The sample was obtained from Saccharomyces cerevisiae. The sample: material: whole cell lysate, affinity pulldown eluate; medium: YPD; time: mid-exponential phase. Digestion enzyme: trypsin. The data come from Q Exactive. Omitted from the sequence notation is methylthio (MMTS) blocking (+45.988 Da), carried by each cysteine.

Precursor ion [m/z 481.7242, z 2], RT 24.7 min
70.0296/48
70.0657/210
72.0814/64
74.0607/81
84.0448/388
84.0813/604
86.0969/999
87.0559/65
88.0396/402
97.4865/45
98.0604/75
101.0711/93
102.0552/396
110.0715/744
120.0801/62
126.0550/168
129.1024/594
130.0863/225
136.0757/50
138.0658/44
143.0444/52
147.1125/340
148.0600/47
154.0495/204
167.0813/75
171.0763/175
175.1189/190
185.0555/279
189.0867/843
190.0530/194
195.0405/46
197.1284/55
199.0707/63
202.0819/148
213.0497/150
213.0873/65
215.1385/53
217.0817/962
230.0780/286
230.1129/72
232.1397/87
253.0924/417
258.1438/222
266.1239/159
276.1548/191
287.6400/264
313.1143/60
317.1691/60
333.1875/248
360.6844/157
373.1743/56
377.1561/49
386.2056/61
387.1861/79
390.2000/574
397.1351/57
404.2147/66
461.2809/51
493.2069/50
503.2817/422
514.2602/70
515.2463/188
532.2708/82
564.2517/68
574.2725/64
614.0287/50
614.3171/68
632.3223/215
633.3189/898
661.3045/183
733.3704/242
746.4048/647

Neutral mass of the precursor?
Neutral mass: 961.434 Da; formula: (m/z − 1.00728) × 2.

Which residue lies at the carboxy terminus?
Lysine, K.

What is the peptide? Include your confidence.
{"DNTEINEK": 0.99}

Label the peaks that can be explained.
86.0969,imm. L/I
84.0813,imm. K-NH3
129.1024,y1-H2O
390.2000,y3
503.2817,y4
88.0396,a1
102.0552,imm. E
84.0448,imm. E-H2O
147.1125,y1
230.0780,b2
733.3704,y6
130.0863,y1-NH3
258.1438,y2-H2O
632.3223,y5
276.1548,y2
213.0497,b2-NH3
202.0819,a2
74.0607,imm. T
614.3171,y5-H2O
87.0559,imm. N
313.1143,b3-H2O
373.1743,y3-NH3
Probable second peptide in the scan: SEITQQEK (2+), giving b2 217.0817, y3 404.2147, y4 532.2708, y5 633.3189, y6 746.4048